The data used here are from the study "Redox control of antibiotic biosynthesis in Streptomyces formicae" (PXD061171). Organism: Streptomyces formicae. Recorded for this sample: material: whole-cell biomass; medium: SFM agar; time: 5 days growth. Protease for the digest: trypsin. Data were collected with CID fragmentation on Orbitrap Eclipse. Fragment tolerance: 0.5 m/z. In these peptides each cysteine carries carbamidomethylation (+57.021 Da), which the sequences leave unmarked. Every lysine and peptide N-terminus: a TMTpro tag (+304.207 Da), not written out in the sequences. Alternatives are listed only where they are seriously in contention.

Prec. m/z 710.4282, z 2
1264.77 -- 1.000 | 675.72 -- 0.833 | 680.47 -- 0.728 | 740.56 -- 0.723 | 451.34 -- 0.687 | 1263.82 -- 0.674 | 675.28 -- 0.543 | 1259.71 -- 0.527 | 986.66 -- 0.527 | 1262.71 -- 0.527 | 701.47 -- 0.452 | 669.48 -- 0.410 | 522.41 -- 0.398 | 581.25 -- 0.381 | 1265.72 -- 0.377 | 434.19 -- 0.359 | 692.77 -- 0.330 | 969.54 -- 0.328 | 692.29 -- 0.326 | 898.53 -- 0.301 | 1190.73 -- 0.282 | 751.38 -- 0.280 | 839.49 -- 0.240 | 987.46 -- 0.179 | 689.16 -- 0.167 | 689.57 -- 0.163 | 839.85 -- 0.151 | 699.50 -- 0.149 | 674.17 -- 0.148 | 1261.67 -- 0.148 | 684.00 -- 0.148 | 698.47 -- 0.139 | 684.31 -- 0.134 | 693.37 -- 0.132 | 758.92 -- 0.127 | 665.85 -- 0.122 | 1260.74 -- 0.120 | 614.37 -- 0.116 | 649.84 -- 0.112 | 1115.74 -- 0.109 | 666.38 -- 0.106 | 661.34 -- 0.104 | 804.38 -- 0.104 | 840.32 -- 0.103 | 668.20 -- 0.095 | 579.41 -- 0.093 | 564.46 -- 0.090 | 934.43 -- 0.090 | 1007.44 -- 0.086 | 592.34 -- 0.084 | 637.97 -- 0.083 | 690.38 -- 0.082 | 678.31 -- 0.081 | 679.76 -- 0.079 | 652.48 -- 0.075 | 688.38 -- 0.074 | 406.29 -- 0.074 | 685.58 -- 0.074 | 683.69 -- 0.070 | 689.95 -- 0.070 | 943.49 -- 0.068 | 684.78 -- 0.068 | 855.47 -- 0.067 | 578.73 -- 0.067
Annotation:
mz,ion
406.29,a1
434.19,b1
451.34,y1
522.41,y2
581.25,b2
669.48,y3
680.47,b3
701.47,precursor-H2O 2+
740.56,y4
751.38,b4
839.49,y5
898.53,b5
969.54,b6
986.66,y6
Rank 1: EFVAFAK - firm
Modifications: only the fixed ones
Chemical formula: C56[13C]14H108N10[15N]4O16
Calculated monoisotopic mass: 1418.8419 Da
Precursor mass error: -0.0 ppm
Share of listed intensity explained: 38%
Bond coverage: 6 of 6
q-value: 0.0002
Protein's organism: Streptomyces formicae
Precursor neutral mass: 1418.842 Da
Stretches of unproven order: none